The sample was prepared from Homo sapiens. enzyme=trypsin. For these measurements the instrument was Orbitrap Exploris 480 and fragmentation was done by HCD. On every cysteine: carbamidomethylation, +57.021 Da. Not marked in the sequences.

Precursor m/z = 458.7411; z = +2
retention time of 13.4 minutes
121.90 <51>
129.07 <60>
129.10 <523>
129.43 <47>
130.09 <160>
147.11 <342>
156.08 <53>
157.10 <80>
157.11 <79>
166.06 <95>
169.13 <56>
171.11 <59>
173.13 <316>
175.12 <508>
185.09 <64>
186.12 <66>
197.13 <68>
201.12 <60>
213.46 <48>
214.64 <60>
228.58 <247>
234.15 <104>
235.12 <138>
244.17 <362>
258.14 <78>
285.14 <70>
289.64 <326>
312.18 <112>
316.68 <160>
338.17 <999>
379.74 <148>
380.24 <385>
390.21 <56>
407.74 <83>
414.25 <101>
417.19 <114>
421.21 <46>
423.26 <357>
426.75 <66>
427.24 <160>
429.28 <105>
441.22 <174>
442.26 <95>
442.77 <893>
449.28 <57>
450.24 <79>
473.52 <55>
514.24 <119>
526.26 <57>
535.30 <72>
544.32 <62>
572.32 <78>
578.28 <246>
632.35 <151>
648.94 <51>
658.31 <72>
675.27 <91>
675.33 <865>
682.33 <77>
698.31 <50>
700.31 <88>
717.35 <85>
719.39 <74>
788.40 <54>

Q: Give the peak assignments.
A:
| m/z | ion |
|---|---|
| 129.07 | b2 |
| 157.11 | y1-18 |
| 175.12 | y1 |
| 289.64 | y4^2 |
| 312.18 | y2 |
| 338.17 | y5^2 |
| 441.22 | y3 |
| 578.28 | y4 |
| 658.31 | y5-17 |
| 675.33 | y5 |

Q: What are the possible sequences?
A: AGIPHEHR 0.99

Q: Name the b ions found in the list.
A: b2.

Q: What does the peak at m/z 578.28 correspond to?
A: mz=578.28; ion=y4; description=the last 4 residues (HEHR), charge 1+

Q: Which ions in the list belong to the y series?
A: y1, y2, y3, y4 and y5.